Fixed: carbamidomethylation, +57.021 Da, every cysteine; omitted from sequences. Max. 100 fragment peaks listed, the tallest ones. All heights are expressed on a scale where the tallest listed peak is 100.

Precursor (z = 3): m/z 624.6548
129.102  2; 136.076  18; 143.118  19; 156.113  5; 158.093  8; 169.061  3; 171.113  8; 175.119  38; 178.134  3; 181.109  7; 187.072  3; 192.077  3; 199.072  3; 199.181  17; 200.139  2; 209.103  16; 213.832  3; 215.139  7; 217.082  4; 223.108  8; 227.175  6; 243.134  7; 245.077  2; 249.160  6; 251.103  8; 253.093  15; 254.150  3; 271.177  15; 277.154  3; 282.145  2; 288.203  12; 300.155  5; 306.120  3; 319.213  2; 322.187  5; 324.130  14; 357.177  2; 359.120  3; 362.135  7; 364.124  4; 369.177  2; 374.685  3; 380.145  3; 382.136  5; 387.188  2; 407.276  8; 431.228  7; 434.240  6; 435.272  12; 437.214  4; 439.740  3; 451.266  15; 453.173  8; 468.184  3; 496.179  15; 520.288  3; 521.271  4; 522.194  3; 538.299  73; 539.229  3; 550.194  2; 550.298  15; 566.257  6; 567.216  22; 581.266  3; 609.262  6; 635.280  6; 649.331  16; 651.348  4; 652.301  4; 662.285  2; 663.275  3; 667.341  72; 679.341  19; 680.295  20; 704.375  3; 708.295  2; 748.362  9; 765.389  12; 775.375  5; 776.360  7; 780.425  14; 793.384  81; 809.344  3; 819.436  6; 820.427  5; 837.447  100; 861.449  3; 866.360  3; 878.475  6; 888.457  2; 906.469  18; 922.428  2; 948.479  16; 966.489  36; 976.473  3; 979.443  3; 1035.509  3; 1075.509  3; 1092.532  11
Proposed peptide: IIAHDENIEGLESYLR
How sure: secure, 99%
Modifications: none | Monoisotopic mass: 1870.9425 Da | Mass error: +0.0 ppm | Share of listed intensity explained: 85% | Bond coverage: 13 of 15 | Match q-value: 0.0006 | Observed mass: 1870.943 Da | Order taken from the database: A3-H4
Labelled peaks: 175.119 (y1 +R), 288.203 (y2 +L), 451.266 (y3 +Y), 538.299 (y4 +S), 667.341 (y5 +E), 780.425 (y6 +L), 837.447 (y7 +G), 966.489 (y8 +E), 227.175 (b2 +II), 435.272 (b4 +AH), 550.298 (b5 +D), 679.341 (b6 +E), 793.384 (b7 +N), 906.469 (b8 +I), 1035.509 (b9 +E), 1092.532 (b10 +G), 158.093 (y1-NH3), 271.177 (y2-NH3), 434.240 (y3-NH3), 520.288 (y4-H2O), 521.271 (y4-NH3), 649.331 (y5-H2O), 819.436 (y7-H2O), 820.427 (y7-NH3), 948.479 (y8-H2O), 775.375 (b7-H2O), 776.360 (b7-NH3), 888.457 (b8-H2O), 1075.509 (b10-NH3), 199.181 (a2), 407.276 (a4), 651.348 (a6), 765.389 (a7), 878.475 (a8), 143.118 (int GL-CO), 169.061 (int EG-H2O), 171.113 (int GL), 181.109 (int AH-CO), 187.072 (int EG), 199.072 (int ES-H2O), 209.103 (int AH), 215.139 (int IE-CO), 217.082 (int ES), 223.108 (int SY-CO), 243.134 (int IE), 245.077 (int DE), 249.160 (int YL-CO), 251.103 (int SY), 253.093 (int HD), 277.154 (int YL), 282.145 (int IEG-H2O), 300.155 (int IEG), 322.187 (int IAH), 324.130 (int AHD), 357.177 (int ENI), 359.120 (int DEN), 362.135 (int ESY-H2O), 364.124 (int HDE-H2O), 380.145 (int ESY), 382.136 (int HDE), 387.188 (int GLES), 437.214 (int IAHD), 453.173 (int AHDE), 496.179 (int HDEN), 136.076 (immonium Y)

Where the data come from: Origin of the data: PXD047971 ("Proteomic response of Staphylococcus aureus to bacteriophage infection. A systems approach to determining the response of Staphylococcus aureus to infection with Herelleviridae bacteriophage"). The analysed material came from Staphylococcus aureus. Recorded for this sample: strain: SA191REV (sequence type 239); material: cells; medium: LB. Digestion of the proteins employed trypsin. Source instrument: Q Exactive HF.